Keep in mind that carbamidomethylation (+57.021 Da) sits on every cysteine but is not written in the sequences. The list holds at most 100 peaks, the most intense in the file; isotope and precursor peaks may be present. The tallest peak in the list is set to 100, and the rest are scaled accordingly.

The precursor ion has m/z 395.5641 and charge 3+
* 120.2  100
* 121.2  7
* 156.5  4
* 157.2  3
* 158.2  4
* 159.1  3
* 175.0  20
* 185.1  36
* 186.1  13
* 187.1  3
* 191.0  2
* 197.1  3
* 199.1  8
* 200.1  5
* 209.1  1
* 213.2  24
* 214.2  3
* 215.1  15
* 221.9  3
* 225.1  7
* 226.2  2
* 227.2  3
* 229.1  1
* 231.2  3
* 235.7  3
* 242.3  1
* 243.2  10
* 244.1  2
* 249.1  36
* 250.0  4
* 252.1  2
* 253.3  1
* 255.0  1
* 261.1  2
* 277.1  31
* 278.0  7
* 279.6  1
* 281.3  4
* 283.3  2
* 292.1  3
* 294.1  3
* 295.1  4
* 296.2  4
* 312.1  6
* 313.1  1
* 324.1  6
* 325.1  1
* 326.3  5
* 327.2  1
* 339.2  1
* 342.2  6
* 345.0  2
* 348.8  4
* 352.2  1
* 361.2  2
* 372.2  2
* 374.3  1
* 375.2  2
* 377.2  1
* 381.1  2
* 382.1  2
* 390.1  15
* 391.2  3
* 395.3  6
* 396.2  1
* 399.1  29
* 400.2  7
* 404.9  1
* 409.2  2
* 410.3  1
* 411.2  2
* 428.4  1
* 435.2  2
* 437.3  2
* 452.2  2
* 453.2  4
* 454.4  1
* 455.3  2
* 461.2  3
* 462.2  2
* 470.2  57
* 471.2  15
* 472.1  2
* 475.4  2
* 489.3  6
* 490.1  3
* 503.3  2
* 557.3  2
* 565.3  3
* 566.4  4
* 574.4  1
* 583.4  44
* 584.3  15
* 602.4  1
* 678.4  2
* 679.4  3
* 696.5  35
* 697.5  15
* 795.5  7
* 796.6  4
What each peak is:
* 120.2 = F immonium
* 175.0 = y1
* 249.1 = a2
* 277.1 = b2
* 312.1 = y2
* 390.1 = b3
* 391.2 = b3 isotope
* 399.1 = y3
* 400.2 = y3 isotope
* 470.2 = y4
* 471.2 = y4 isotope
* 489.3 = b4
* 583.4 = y5
* 584.3 = y5 isotope
* 696.5 = y6
* 697.5 = y6 isotope
* 795.5 = y7
* 796.6 = y7 isotope
Rank 1: FELVLLASHR (99%)
Modifications: none
Formula: C55H89N15O14
Monoisotopic mass: 1183.6713 Da
Matched intensity: 59%
Bonds covered: 8 of 9
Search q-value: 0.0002
Protein match: DNA-directed RNA polymerase subunit omega (rpoZ, A9VYZ2)
Species: Methylorubrum extorquens
Precursor neutral mass: 1183.670 Da
Order not shown by the fragments: F1-E2

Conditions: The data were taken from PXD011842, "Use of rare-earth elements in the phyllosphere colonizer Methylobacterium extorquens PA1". The sample comes from Methylorubrum extorquens PA1. Sample details: strain: PA1; material: bacterial cells. The proteins had been digested by trypsin. Tandem mass spectra were obtained on Orbitrap Fusion by means of HCD fragmentation. MS2 resolution: low (0.5 m/z tolerance).